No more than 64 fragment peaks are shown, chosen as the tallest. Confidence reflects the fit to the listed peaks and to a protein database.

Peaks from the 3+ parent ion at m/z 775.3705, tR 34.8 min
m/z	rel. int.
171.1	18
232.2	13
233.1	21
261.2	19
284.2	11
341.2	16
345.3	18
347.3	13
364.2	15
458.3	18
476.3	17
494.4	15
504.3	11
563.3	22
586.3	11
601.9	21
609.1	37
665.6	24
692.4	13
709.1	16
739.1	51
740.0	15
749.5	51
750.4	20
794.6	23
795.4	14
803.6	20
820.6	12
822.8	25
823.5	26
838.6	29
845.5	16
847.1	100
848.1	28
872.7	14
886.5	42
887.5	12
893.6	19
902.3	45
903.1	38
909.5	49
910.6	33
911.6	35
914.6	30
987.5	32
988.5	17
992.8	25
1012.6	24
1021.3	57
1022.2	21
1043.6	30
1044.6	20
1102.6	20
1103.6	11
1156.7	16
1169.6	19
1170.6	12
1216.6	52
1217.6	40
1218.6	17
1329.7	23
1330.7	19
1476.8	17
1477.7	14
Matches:
#1 GLLGYQSEFINDTHGEGTMVR, probability 0.99
Chemical formula: C100H154N28O34S
Error: -0.3 ppm
Share of listed intensity explained: 52%
Order taken from the database: G1-L2, G17-R21
Matched peaks:
- y5, 563.3
- y6, 692.4
- y7, 749.5
- y8, 886.5
- y9, 987.5
- y9²⁺, 494.4
- y10, 1102.6
- y11, 1216.6
- y11²⁺, 609.1
- y12, 1329.7
- y12²⁺, 665.6
- y13, 1476.8
- y13²⁺, 739.1
- y14²⁺, 803.6
- y15²⁺, 847.1
- y17²⁺, 992.8
- y18²⁺, 1021.3
- b2, 171.1
- b3, 284.2
- b4, 341.2
- b5, 504.3
- y14-H2O²⁺, 794.6
- b16-H2O²⁺, 872.7
- y7 iso1, 750.4
- y8 iso1, 887.5
- y9 iso1, 988.5
- y10 iso1, 1103.6
- y11 iso1, 1217.6
- y12 iso1, 1330.7
- y13 iso1, 1477.7

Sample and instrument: The proteins were cleaved with trypsin. Acquired on Orbitrap Fusion Lumos with HCD. Fragment m/z values are accurate only to about 0.5.